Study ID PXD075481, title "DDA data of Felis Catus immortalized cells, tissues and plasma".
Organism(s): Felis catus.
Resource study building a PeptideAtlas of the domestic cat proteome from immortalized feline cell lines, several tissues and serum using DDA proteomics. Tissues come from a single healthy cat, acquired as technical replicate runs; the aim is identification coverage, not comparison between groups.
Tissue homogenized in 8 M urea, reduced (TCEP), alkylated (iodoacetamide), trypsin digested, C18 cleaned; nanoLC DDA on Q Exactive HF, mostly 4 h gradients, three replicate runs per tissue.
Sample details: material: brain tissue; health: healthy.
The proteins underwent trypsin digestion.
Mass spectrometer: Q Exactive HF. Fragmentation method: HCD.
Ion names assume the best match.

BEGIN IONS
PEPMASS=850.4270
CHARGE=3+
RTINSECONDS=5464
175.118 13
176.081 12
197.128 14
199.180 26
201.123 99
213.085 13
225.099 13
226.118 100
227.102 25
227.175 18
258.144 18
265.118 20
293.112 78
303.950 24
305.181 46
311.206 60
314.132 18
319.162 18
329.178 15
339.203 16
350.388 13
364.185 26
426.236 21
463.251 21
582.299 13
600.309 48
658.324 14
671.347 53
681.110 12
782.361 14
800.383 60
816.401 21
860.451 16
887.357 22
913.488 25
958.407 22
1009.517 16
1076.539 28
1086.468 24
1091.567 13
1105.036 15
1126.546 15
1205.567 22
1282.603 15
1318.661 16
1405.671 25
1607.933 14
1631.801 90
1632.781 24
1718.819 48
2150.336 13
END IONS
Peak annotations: 226.12 -> internal-PAG, 201.12 -> b2, 1631.80 -> y15, 293.11 -> internal-YE, 800.38 -> y8, 671.35 -> y7, 600.31 -> y6, 1718.82 -> y16, 305.18 -> y3, 1076.54 -> y10, 364.19 -> b3, 227.10 -> internal-EP, 1205.57 -> y11, 816.40 -> y15++, 463.25 -> y5, 426.24 -> internal-PAGLS, 265.12 -> internal-YE-CO, 258.14 -> internal-GLS, 314.13 -> internal-SPE, 339.20 -> internal-PAGL, 1318.66 -> y12, 329.18 -> internal-AGLS, 1126.55 -> b11-H2O, 582.30 -> y6-H2O
Ranking: {"SLYEPAGLSPESLEYIEAHGTGTK": "99%"}
Elemental formula: C113H173N27O40
Precursor mass error: +10.1 ppm
Backbone bonds with an ion: 12 of 23
Taxon: Felis catus
Measured neutral mass: 2548.259 Da
Order not shown by the fragments: S1-L2, E4-L8, P10-S12, Y15-I16, G20-T21, G22-K24